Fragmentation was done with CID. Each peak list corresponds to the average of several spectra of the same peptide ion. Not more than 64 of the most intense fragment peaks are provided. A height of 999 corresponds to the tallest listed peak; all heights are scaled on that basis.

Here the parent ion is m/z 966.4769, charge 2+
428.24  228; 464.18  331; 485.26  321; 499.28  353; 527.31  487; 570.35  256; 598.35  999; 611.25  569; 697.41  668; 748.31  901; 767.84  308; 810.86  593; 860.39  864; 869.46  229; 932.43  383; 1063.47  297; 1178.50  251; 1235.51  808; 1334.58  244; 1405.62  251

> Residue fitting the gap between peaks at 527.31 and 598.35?
The gap is 71.04, which matches alanine (A), residue mass 71.04.

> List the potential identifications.
VIVSGAAVGDMALHFC(cam)ER, probability 99%

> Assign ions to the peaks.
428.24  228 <unknown>; 464.18  331 <y3>; 485.26  321 <unknown>; 499.28  353 <unknown>; 527.31  487 <b6>; 570.35  256 <a7>; 598.35  999 <b7>; 611.25  569 <y4>; 697.41  668 <b8>; 748.31  901 <y5>; 767.84  308 <unknown>; 810.86  593 <y15++>; 860.39  864 <y16++>; 869.46  229 <b10>; 932.43  383 <y7>; 1063.47  297 <y8>; 1178.50  251 <y9>; 1235.51  808 <y10>; 1334.58  244 <y11>; 1405.62  251 <y12>

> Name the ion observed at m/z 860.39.
Peak m/z 860.39 -> y16++: the last 16 residues (VSGAAVGDMALHFCER), charge 2+.

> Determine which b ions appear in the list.
b6, b7, b8 and b10.

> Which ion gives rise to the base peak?
The ion observed at m/z 598.35 is b7. It represents the first 7 residues (VIVSGAA), charge 1+.

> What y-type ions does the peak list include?
y3, y4, y5, y7, y8, y9, y10, y11, y12, y15 and y16.